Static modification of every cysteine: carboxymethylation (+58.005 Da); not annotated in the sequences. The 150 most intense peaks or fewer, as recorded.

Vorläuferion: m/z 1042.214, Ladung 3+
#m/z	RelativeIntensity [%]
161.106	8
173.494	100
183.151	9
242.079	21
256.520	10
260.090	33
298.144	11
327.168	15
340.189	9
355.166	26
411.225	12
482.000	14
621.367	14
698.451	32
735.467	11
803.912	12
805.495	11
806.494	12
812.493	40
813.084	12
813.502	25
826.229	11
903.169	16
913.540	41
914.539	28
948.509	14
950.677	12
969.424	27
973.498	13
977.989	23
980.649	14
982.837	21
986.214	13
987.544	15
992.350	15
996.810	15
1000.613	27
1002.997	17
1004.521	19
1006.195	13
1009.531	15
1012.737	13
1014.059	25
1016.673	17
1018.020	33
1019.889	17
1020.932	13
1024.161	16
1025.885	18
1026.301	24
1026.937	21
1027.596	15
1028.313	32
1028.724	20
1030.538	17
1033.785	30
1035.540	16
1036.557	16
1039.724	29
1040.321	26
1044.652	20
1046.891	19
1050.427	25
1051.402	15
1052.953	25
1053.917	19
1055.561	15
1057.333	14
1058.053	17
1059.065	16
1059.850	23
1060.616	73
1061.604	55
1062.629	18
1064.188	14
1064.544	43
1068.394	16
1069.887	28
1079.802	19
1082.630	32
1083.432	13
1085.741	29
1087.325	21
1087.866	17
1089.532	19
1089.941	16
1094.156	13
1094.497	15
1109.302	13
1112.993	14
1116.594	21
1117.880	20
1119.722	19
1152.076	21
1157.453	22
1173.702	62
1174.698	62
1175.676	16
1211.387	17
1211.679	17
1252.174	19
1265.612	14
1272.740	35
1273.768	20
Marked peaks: y(6) (698.451) | y(7) +N (812.493) | y(8) +T (913.540) | y(9) +F (1060.616) | y(10) +I (1173.702) | b(3) +DGS (260.090) | y(21)-NH3 2+ (1058.053) | b(3)-H2O (242.079) | b(4)-H2O (355.166) | parent-NH3 3+ (1036.557) | y(7) 13C (813.502) | y(8) 13C (914.539) | y(10) 13C (1174.698)
Proposed peptides:
1. DGSIPLPAEILAGGCAGGSQVIFTNPLEIVK, weak, 60%
Measured neutral mass: 3123.620 Da

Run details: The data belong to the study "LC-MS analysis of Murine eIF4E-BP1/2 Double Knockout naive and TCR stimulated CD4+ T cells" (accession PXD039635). Source organism: Mus musculus. For digestion, trypsin was used. Measurements were performed with Orbitrap Fusion as the instrument.